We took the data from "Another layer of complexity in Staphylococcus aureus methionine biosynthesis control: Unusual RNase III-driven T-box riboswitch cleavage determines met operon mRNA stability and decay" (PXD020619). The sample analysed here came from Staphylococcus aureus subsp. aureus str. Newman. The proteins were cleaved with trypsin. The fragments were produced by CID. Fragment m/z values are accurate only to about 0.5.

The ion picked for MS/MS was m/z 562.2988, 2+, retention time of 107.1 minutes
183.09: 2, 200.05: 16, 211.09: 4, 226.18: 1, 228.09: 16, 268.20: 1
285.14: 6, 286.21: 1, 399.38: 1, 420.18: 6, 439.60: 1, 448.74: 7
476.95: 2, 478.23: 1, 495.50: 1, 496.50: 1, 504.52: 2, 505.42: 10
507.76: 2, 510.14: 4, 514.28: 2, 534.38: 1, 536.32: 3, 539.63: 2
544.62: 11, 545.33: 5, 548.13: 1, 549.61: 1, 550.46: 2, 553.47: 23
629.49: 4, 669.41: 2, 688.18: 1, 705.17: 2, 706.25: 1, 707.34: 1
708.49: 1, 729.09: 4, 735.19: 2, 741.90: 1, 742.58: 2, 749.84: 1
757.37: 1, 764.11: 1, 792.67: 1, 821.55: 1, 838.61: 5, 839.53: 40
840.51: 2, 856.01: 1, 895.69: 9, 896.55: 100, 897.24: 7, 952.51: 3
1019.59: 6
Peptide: NLGPLDDIMK[+8.0142] (confidence 99%)
PTMs: a heavy SILAC label on K10
Molecular formula: C42[13C]6H82N10[15N]2O16S
Monoisotopic mass: 1122.5834 Da
Bond coverage: 6 of 9
Protein: Signal recognition particle protein (ffh, A0A0H3K7R7)
Measured neutral mass: 1122.583 Da
Stretches of unproven order: P4-L5, D7-I8, M9-K10
Peak labels:
mz,ion
200.05,a2
211.09,b2-NH3
228.09,b2
285.14,b3
448.74,y8(2+)
505.42,y9(2+)
514.28,y4
553.47,precursor-H2O(2+)
629.49,y5
838.61,b8
839.53,y7
840.51,y7 13C
896.55,y8
952.51,b9-NH3